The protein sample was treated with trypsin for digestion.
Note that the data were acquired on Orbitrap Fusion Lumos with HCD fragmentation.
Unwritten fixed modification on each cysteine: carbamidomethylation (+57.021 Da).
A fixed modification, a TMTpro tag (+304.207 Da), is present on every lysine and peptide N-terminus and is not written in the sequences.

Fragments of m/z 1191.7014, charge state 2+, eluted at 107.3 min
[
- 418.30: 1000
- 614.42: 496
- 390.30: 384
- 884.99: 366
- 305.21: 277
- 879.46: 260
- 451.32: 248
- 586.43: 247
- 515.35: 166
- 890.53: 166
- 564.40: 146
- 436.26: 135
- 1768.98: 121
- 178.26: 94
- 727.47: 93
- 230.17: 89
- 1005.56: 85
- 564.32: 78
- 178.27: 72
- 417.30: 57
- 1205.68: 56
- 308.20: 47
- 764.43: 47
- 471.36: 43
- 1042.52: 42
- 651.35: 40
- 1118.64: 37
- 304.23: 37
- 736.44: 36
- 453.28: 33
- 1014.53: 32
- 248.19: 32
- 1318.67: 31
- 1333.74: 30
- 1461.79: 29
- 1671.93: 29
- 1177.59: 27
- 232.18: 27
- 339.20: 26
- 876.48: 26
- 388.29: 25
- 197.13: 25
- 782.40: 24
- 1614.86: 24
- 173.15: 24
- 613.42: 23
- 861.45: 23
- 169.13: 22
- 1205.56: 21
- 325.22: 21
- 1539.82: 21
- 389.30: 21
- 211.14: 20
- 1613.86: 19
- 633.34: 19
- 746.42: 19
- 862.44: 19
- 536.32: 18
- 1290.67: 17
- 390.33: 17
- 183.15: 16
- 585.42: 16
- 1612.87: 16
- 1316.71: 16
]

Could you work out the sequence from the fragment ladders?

From precursor m/z 1191.7014 and charge 2+, the neutral mass comes to 2381.388 Da.

Reading from the C-terminal end, the y series starts at water plus a proton (19.018):
y1 451.32: +432.30 = K(+304.21)
y2 564.40: +113.08 = L/I
y3 727.47: +163.07 = Y
y4 890.53: +163.06 = Y
y5 1005.56: +115.03 = D
y6 1118.64: +113.08 = L/I
y7 1205.68: +87.04 = S
y8 1333.74: +128.06 = Q
y9 1461.79: +128.05 = Q
y11 1671.93: +210.14 = a gap (could be L/I + P, in either order)
y12 1768.98: +97.05 = P
From the final y ion to the whole peptide (MH+): 613.42 = a stretch that the mass alone does not identify

We read the b series from the N-terminus, starting from a proton (1.007):
b1 418.30: +417.29 = L/I with the terminal +304.21
b2 515.35: +97.05 = P
b3 614.42: +99.07 = V

Sequence with mass gaps: LPVP[210.14]QQSLDYYLK. L stands for leucine or isoleucine, which have the same mass.

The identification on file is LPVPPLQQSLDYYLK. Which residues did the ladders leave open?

Gap 210.14 -> PL (210.137)
Whole peptide: calculated 2381.386 Da, measured 2381.388.

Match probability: 0.99
Peak identities: 169.13 is int(PV-CO), 183.15 is int(PL-CO), 197.13 is int(PV), 211.14 is int(PL), 305.21 is cleaved tag, 308.20 is int(PPL), 339.20 is int(PLQ), 390.30 is a(1), 418.30 is b(1), 436.26 is int(PPLQ), 451.32 is y(1), 515.35 is b(2), 564.32 is int(PPLQQ), 564.40 is y(2), 586.43 is a(3), 614.42 is b(3), 651.35 is int(PPLQQS), 727.47 is y(3), 876.48 is y(12)-NH3++, 884.99 is y(12)++, 890.53 is y(4), 1005.56 is y(5), 1118.64 is y(6), 1205.68 is y(7), 1316.71 is y(8)-NH3, 1333.74 is y(8), 1461.79 is y(9), 1671.93 is y(11), 1768.98 is y(12)